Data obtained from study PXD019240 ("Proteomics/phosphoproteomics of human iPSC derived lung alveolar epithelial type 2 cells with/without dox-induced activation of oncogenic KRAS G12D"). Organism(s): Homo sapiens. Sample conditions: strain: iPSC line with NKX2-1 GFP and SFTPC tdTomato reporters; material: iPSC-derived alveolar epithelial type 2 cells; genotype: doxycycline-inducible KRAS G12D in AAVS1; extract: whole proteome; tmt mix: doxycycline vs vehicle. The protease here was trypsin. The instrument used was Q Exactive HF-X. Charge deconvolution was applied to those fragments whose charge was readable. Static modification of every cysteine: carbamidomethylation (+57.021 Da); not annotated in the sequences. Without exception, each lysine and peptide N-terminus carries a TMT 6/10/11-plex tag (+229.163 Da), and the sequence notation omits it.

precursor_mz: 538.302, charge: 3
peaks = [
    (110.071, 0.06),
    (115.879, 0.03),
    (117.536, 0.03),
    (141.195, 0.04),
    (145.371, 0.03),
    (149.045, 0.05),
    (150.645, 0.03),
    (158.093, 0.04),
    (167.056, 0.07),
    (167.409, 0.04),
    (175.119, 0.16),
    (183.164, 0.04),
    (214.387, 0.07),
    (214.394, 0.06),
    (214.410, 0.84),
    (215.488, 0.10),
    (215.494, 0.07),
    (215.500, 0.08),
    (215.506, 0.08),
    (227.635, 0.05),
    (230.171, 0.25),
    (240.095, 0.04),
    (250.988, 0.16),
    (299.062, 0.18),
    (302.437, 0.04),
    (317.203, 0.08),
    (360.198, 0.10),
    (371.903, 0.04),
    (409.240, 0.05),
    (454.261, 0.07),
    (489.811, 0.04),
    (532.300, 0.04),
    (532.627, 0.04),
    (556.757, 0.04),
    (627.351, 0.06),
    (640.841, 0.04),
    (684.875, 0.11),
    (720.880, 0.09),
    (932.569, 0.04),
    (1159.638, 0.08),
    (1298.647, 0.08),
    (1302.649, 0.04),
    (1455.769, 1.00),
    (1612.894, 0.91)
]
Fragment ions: 110.071 is imm(H) | 158.093 is y(1)-NH3 | 175.119 is y(1) | 227.635 is b(2)++ | 230.171 is whole tag | 317.203 is b(1) | 360.198 is y(3) | 454.261 is b(2) | 532.300 is p-H2O+++ | 532.627 is p-NH3+++ | 627.351 is b(7)++ | 1159.638 is y(8) | 1612.894 is p
Candidate peptides: {"SHAQKNENAR": "90%"}
Mods: only the fixed ones | Calculated mass: 1611.8847 Da | Explained intensity: 35% | Bond coverage: 4 of 9 | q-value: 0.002 | Organism: Homo sapiens